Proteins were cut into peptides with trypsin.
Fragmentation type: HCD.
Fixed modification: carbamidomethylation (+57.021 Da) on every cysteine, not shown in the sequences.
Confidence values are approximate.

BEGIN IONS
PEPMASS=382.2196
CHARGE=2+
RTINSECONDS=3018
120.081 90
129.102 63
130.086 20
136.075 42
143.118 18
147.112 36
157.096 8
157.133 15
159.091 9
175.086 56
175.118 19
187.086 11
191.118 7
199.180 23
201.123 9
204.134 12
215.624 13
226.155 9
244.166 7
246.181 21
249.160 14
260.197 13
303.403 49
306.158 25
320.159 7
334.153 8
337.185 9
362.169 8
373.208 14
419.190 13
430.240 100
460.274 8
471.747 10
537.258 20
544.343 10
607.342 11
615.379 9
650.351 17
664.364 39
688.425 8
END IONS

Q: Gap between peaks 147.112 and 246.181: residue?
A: That is a gap of 99.069, so it matches valine (V) (residue mass 99.068).

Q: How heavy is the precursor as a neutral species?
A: 762.425 Da [(m/z − 1.00728) × 2].

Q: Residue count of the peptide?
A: Its length is 7 residues.

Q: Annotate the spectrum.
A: y1+ 147.11, y2+ 246.18, y4+ 460.27, y5+ 607.34, y6+ 664.36, b2+ 157.10, y1-NH3+ 130.09, a2+ 129.10, int FVD 362.17, int GFVD 419.19, imm. F 120.08

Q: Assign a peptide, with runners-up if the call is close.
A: VGFVDVK
P(correct): 0.99